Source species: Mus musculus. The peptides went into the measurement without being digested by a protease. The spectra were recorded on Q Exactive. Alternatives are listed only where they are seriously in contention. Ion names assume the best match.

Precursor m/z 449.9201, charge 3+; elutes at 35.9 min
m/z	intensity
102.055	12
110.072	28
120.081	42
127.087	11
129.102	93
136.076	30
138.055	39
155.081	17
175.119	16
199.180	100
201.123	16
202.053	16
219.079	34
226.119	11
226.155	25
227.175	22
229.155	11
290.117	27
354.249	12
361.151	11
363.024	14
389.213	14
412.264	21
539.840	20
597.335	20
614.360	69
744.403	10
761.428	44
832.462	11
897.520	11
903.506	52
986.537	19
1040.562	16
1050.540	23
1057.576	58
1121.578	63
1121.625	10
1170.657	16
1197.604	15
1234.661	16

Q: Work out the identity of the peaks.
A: 389.213 = y3 +KQN, 614.360 = y5 +PK, 761.428 = y6 +F, 832.462 = y7 +A, 903.506 = y8 +A, 1050.540 = y9 +M[Oxidation], 1121.578 = y10 +A, 1234.661 = y11 +L, 227.175 = b2 +LL, 597.335 = y5-NH3, 744.403 = y6-NH3, 986.537 = y9-CH4SO, 1057.576 = y10-CH4SO, 1170.657 = y11-CH4SO, 199.180 = a2, 219.079 = AM[Oxidation] internal, 226.155 = PK internal, 290.117 = AM[Oxidation]A internal, 354.249 = PKK internal, 361.151 = AM[Oxidation]AA internal, 120.081 = immonium F

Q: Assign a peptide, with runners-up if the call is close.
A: LLAM[Oxidation]AAFPKKQN [very high, 99%]

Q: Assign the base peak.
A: m/z 199.180 is due to a2, that is, the first 2 residues (LL), charge 1+, minus CO.

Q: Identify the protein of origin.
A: Cytochrome c oxidase subunit 7A2, mitochondrial (Cox7a2, P48771), residues 72 to 83.